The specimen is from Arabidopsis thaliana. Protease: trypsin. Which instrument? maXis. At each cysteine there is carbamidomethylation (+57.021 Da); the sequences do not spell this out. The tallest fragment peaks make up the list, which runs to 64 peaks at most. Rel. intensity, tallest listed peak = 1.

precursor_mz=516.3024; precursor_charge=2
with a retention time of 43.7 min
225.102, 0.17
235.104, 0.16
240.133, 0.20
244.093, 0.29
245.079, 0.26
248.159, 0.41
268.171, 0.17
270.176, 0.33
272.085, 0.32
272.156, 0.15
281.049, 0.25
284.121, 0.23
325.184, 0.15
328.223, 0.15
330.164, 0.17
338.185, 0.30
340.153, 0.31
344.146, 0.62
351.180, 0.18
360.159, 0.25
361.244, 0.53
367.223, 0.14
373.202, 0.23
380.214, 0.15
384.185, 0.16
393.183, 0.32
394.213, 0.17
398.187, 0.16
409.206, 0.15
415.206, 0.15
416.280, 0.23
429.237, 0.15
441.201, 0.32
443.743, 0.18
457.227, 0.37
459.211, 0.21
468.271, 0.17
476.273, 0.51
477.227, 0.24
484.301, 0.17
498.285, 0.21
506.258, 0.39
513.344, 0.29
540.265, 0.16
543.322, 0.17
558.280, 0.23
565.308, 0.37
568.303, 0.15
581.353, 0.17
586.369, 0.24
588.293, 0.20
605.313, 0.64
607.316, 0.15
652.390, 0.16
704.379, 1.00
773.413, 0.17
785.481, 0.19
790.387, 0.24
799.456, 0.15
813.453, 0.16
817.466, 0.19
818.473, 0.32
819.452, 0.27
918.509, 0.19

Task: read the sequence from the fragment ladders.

With a charge of 2+, the precursor at m/z 516.3024 amounts to 1030.590 Da as a neutral molecule.

The y ions, taken from the C-terminus, build up from water plus a proton (19.018):
y2 248.159: +229.141 = a mass that would fit K + T
y3 361.244: +113.085 = L/I
y4 476.273: +115.029 = D
y5 605.313: +129.040 = E
y6 704.379: +99.066 = V
y7 817.466: +113.087 = L/I
y8 918.509: +101.043 = T
From the last y ion up to MH+: 113.09 = L/I

These singly charged ions give only part of the sequence: LTLVEDL{229.141}. I and L are not distinguished.

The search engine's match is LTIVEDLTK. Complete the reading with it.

- TK: calculated 229.143, observed 229.141
The peptide's calculated mass is 1030.591 Da.

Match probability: 99%
Marked peaks: 248.159 (y2), 328.223 (b3), 330.164 (int(DLT)), 344.146 (int(VED)), 361.244 (y3), 457.227 (int(IVED)), 459.211 (int(EDLT)), 476.273 (y4), 588.293 (y5-NH3), 605.313 (y5), 704.379 (y6), 799.456 (y7-H2O), 817.466 (y7), 918.509 (y8)